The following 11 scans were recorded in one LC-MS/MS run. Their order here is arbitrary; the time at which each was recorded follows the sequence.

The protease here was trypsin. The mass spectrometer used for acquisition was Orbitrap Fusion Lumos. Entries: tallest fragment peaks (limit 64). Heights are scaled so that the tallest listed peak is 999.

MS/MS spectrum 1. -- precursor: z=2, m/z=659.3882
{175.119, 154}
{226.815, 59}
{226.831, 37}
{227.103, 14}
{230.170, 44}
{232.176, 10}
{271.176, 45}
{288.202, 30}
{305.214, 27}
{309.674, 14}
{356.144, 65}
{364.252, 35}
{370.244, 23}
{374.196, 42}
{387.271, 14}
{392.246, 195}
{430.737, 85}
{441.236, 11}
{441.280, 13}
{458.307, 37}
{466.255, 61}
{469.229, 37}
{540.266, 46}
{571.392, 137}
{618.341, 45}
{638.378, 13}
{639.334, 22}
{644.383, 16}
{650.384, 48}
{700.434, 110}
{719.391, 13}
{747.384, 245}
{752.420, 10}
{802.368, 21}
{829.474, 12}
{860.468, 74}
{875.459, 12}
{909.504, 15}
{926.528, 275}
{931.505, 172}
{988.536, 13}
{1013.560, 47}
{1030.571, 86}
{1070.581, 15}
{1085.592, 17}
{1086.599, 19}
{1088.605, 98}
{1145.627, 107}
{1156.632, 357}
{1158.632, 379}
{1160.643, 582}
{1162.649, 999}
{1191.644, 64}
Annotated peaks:
175.119,y1
271.176,y2-17
288.202,y2
305.214,intact tag
356.144,int. PEE
364.252,a1
370.244,y3-17
387.271,y3
392.246,b1
441.280,y4-17
458.307,y4
469.229,int. PEEI
540.266,int. PEEIA
571.392,y5
618.341,b3
639.334,int. PEEIAV
650.384,precursor-18^2+
700.434,y6
719.391,a4
747.384,b4
829.474,y7
860.468,b5
909.504,y8-17
926.528,y8
931.505,b6
1030.571,b7
Putative IDs:
#1 [+304.2071]-SPEEIAVLR, high
Elution time: 61.8 minutes

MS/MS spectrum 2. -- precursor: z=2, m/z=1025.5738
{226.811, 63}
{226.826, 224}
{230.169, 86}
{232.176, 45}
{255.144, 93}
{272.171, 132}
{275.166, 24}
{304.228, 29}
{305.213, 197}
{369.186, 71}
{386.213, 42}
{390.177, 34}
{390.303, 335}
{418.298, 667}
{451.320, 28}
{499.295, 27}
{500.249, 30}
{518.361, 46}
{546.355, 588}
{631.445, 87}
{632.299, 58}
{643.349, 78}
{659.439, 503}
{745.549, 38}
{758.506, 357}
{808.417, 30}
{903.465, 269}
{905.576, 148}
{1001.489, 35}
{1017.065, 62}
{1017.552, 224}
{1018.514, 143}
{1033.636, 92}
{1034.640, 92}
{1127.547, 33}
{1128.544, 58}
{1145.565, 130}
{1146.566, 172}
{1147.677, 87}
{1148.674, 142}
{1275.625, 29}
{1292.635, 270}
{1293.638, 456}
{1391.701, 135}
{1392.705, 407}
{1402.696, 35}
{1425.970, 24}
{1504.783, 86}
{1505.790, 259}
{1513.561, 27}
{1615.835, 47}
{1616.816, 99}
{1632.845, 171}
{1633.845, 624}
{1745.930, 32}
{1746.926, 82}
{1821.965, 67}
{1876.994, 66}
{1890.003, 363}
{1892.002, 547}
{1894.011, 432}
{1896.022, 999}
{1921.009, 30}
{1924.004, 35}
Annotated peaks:
255.144,y2-17
272.171,y2
305.213,intact tag
369.186,y3-17
386.213,y3
390.177,int. FQN
390.303,a1
418.298,b1
499.295,y4
500.249,y9-18^2+
518.361,a2
546.355,b2
631.445,a3
632.299,int. PYGSLN
643.349,y6
659.439,b3
758.506,b4
808.417,y14-17^2+
903.465,y8
905.576,b5
1017.065,precursor-17^2+
1033.636,b6
1034.640,b6 13C
1127.547,y10-18
1128.544,y10-17
1145.565,y10
1146.566,y10 13C
1147.677,b7
1292.635,y11
1391.701,y12
1504.783,y13
1632.845,y14
Putative IDs:
#1 [+304.2071]-IQIVFQNPYGSLNPR, high
Elution time: 84.0 minutes

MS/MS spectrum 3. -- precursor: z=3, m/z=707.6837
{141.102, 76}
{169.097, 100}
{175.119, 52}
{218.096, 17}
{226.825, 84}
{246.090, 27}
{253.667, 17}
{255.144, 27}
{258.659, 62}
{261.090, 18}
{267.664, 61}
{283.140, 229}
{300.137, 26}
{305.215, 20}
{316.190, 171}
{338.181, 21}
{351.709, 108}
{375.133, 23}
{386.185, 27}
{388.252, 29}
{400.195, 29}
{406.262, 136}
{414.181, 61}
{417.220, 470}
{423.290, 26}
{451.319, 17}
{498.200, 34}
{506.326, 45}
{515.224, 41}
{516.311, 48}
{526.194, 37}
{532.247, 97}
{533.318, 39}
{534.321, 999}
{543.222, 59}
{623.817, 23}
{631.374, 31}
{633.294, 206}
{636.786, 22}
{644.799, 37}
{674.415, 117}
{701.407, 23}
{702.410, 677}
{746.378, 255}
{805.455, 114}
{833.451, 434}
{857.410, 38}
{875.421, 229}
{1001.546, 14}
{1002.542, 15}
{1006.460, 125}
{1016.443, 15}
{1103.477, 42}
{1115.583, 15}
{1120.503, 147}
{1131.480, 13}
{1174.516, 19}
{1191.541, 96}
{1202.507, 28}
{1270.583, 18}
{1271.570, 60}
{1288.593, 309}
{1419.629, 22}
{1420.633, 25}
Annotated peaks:
141.102,int. PA-28
169.097,int. PA
175.119,y1
218.096,int. NM-28
246.090,int. NM
261.090,int. ME
283.140,int. PAN
300.137,int. PAM
305.215,intact tag
375.133,int. NME
400.195,y4-17
406.262,b1
414.181,int. MPAN
417.220,y4
506.326,a2
515.224,y5-17
516.311,b2-18
532.247,y5
534.321,b2
543.222,int. PANME
631.374,b3
633.294,y6
644.799,y12^2+
674.415,a4
702.410,b4
746.378,y7
805.455,a5
833.451,b5
857.410,y8-18
875.421,y8
1001.546,b7
1002.542,b7 13C
1006.460,y9
1103.477,y10-17
1115.583,b8
1120.503,y10
1174.516,y11-17
1191.541,y11
1270.583,y12-18
1271.570,y12-17
1288.593,y12
1419.629,y13
1420.633,y13 13C
Putative IDs:
#1 [+304.2071]-TQPAMPANMELTDGGQR, high
Elution time: 57.1 minutes

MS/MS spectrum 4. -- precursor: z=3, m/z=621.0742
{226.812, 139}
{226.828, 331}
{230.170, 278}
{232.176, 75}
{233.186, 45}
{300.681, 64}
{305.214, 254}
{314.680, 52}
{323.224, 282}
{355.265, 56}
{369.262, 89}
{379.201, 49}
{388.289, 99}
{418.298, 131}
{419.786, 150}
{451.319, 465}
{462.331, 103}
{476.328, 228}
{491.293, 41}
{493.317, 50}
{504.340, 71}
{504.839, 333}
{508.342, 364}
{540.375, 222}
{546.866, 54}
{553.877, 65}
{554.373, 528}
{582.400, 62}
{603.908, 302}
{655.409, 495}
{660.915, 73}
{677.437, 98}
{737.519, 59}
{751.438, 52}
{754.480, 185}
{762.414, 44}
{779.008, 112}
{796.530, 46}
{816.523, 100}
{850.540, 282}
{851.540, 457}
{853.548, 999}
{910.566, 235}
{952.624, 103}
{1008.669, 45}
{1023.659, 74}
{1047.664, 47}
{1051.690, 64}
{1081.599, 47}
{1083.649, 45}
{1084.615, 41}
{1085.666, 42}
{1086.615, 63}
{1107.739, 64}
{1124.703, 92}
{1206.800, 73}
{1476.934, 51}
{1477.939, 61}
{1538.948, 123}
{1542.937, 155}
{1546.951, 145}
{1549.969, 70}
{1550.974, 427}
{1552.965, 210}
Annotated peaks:
305.214,intact tag
369.262,b1^2+
419.786,b2^2+
451.319,y1
476.328,b3^2+
504.839,b4^2+
508.342,y2
554.373,b5^2+
603.908,b6^2+
655.409,y3
677.437,b7^2+
737.519,b1
754.480,y4
853.548,y5
910.566,y6
1008.669,b4
1023.659,y7
1107.739,b5
1124.703,y8
1206.800,b6
Putative IDs:
#1 [+304.2071]-K[+304.2071]TIGVVFGK[+304.2071], high
Elution time: 69.4 minutes

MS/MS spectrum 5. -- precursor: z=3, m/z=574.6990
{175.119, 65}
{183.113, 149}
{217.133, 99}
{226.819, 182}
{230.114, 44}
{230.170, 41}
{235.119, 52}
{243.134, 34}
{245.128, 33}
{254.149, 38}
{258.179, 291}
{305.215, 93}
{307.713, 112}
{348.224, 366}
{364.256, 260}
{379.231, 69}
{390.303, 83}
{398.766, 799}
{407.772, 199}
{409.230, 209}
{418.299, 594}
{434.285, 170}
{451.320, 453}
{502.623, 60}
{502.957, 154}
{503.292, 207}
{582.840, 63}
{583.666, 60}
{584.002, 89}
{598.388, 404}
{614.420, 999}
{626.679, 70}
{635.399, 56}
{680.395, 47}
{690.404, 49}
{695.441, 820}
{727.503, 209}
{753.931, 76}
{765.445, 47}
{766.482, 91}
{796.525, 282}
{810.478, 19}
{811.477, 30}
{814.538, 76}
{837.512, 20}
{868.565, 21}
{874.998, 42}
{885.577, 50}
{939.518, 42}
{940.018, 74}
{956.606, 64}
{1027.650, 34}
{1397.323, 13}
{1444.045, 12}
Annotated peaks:
217.133,int. PF-28
230.114,int. SAA
245.128,int. PF
305.215,intact tag
348.224,y3^2+
390.303,a1
418.299,b1
451.320,y1
598.388,y2
614.420,b3
695.441,y3
727.503,b4
766.482,y4
796.525,b5-18
814.538,b5
837.512,y5
885.577,b6
956.606,b7
1027.650,b8
Putative IDs:
#1 [+304.2071]-LPVLSAAAPFK[+304.2071], high
Elution time: 86.2 minutes

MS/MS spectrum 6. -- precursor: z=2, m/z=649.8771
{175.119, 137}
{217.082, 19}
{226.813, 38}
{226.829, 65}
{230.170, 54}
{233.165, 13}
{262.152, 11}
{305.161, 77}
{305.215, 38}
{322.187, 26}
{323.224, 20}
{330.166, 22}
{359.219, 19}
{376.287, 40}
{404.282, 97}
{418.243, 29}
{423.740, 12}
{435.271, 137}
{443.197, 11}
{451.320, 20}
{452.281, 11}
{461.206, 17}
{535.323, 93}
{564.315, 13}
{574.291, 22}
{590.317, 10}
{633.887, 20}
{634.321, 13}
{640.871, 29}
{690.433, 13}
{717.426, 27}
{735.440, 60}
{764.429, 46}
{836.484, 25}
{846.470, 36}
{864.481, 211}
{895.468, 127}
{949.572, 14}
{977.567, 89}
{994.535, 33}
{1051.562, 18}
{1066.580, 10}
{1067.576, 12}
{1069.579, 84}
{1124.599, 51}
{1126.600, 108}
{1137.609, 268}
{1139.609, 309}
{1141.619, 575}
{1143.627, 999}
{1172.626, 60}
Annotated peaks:
175.119,y1
305.161,y2-17
305.215,intact tag
322.187,y2
330.166,int. LSE
376.287,a1
404.282,b1
418.243,y3-17
435.271,y3
461.206,int. MLSE
535.323,b2
564.315,y4
634.321,y5-17
640.871,precursor-18^2+
717.426,b4-18
735.440,b4
764.429,y6
836.484,a5
846.470,b5-18
864.481,b5
895.468,y7
949.572,a6
977.567,b6
Putative IDs:
#1 [+304.2071]-VMLSELFR, high
Elution time: 87.1 minutes

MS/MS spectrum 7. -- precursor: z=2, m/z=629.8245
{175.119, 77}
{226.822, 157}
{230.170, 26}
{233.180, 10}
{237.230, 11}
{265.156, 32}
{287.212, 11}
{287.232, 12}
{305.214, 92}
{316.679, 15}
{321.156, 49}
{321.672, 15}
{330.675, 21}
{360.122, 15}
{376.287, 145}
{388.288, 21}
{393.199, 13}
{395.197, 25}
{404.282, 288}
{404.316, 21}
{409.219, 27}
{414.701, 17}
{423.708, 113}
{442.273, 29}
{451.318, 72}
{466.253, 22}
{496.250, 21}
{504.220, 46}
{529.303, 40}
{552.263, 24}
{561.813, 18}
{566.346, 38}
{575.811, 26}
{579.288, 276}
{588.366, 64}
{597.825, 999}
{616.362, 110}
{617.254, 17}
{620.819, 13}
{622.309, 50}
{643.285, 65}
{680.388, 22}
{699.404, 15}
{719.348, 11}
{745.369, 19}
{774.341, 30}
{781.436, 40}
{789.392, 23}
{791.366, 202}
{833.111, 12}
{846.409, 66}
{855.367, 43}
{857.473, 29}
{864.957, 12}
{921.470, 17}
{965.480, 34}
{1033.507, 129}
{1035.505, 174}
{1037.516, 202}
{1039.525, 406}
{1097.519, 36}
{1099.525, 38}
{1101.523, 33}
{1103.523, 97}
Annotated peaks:
175.119,y1
305.214,intact tag
321.156,y2-17
376.287,a1
404.282,b1
409.219,y3
496.250,y4
579.288,y5-64
588.366,a3
597.825,precursor-64^2+
616.362,b3
620.819,precursor-18^2+
643.285,y5
699.404,b4-64
791.366,y7-64
855.367,y7
857.473,b6-64
921.470,b6
Putative IDs:
#1 [+304.2071]-VPDM[+15.9949]SAYR, high
Elution time: 41.3 minutes

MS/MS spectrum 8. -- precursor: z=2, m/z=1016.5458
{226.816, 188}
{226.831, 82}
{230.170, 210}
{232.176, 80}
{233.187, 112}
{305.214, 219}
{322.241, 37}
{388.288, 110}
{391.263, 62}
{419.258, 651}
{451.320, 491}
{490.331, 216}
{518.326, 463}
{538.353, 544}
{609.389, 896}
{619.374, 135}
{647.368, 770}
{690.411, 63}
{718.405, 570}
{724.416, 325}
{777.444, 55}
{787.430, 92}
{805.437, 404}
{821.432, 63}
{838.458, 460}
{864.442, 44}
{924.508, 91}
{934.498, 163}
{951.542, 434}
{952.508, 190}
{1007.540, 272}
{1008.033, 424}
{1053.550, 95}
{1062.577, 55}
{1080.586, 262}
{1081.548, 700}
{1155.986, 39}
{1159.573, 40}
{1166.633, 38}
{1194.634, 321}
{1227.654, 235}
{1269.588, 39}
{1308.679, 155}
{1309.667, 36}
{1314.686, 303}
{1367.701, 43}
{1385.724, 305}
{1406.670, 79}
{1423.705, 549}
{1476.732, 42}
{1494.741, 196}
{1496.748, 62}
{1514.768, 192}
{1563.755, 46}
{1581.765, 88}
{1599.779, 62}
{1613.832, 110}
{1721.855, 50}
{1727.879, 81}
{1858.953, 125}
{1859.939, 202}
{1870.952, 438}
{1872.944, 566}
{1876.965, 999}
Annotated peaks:
305.214,intact tag
391.263,a1
419.258,b1
451.320,y1
490.331,a2
518.326,b2
538.353,y2
609.389,y3
619.374,a3
647.368,b3
690.411,a4
718.405,b4
724.416,y4
777.444,a5
787.430,b5-18
805.437,b5
821.432,y5-17
838.458,y5
924.508,a6
934.498,b6-18
951.542,y6
952.508,b6
1007.540,precursor-18^2+
1008.033,precursor-17^2+
1053.550,a7
1062.577,y7-18
1080.586,y7
1081.548,b7
1166.633,a8
1194.634,b8
1227.654,y8
1308.679,b9
1314.686,y9
1367.701,y10-18
1385.724,y10
1406.670,b10-17
1423.705,b10
1476.732,b11-18
1494.741,b11
1496.748,y11-18
1514.768,y11
1563.755,b12-18
1581.765,b12
1613.832,y12
Putative IDs:
#1 [+304.2071]-NVEASFELNDASK[+304.2071], high
Elution time: 65.0 minutes

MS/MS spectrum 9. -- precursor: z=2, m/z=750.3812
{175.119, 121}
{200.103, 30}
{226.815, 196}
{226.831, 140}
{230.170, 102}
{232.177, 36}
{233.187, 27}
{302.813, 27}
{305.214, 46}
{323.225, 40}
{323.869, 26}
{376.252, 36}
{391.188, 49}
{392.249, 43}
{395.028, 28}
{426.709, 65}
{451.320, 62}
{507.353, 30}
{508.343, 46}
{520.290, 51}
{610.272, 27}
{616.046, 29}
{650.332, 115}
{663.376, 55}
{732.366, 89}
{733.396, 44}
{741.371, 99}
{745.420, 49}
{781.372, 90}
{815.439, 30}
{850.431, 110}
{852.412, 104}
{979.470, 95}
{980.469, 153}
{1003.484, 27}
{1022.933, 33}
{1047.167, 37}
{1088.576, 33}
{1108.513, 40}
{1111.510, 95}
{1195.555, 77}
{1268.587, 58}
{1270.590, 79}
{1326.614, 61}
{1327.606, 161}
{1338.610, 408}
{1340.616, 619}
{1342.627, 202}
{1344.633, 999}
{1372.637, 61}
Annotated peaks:
175.119,y1
305.214,intact tag
392.249,b1
520.290,y4
650.332,b3
741.371,precursor-18^2+
781.372,b4
850.431,y7
852.412,b5
979.470,y8
980.469,b6
1108.513,y9
1111.510,b7
Putative IDs:
#1 [+304.2071]-SEEMAQMITR, high
Elution time: 57.6 minutes

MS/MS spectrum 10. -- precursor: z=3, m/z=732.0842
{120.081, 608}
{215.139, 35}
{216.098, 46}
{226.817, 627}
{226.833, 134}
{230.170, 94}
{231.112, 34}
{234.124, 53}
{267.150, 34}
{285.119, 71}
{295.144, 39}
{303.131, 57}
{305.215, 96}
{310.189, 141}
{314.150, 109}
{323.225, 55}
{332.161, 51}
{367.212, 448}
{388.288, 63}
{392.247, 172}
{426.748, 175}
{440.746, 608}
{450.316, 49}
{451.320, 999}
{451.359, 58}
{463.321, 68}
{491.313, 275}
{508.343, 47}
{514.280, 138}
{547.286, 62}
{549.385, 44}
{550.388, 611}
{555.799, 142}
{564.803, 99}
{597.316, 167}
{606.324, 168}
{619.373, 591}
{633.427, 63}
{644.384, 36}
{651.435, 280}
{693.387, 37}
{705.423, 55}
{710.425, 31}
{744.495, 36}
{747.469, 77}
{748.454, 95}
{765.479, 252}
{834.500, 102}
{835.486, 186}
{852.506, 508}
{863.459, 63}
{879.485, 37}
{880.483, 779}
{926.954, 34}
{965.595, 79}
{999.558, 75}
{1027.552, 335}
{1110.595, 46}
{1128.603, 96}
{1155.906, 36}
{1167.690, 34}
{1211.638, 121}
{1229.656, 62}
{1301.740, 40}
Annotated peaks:
120.081,F immonium
215.139,int. TL
216.098,int. NT
267.150,int. FF-28
285.119,int. SNT-18
295.144,int. FF
303.131,int. SNT
305.215,intact tag
392.247,b1
451.320,y1
463.321,a2
491.313,b2
550.388,y2
619.373,b3
633.427,y3-18
651.435,y3
747.469,y4-18
748.454,y4-17
765.479,y4
834.500,y5-18
835.486,y5-17
852.506,y5
863.459,b5-17
880.483,b5
965.595,y6
999.558,a6
1027.552,b6
1110.595,b7-18
1128.603,b7
1167.690,y8
1211.638,b8-18
1229.656,b8
Putative IDs:
#1 [+304.2071]-SVQNFFTTLSNTVK[+304.2071], high
Elution time: 88.3 minutes

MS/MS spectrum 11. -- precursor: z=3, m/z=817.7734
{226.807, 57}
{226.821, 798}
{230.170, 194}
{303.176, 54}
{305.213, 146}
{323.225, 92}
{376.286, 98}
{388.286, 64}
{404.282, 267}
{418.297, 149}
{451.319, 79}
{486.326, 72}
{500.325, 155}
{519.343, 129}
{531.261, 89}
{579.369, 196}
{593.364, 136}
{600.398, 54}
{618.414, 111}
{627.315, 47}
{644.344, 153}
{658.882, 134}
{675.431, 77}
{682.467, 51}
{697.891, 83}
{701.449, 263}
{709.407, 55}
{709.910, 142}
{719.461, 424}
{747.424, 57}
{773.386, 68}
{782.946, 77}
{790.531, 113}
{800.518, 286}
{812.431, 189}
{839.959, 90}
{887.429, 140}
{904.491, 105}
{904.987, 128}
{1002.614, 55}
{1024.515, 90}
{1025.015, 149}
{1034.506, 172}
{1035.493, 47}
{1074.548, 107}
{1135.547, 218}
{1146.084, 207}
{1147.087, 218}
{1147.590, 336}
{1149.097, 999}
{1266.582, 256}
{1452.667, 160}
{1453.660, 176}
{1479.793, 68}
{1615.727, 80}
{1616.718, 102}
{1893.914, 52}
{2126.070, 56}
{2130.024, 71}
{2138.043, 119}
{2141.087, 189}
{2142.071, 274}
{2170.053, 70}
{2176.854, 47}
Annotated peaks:
303.176,y2
305.213,intact tag
376.286,a1
404.282,b1
500.325,b3^2+
531.261,y4
593.364,b4^2+
627.315,y5-17
644.344,y5
658.882,b5^2+
709.407,b6^2+
773.386,y6
782.946,b7^2+
839.959,b8^2+
887.429,y7
904.491,b9^2+
904.987,b9^2+ 13C
1024.515,y13^2+
1025.015,y13^2+ 13C
1034.506,y8
1135.547,y9
1266.582,y10
1452.667,y11
1453.660,y11 13C
1615.727,y12
1616.718,y12 13C
Putative IDs:
#1 [+304.2071]-VK[+304.2071]YWMTFNEINNQR, high
Elution time: 77.9 minutes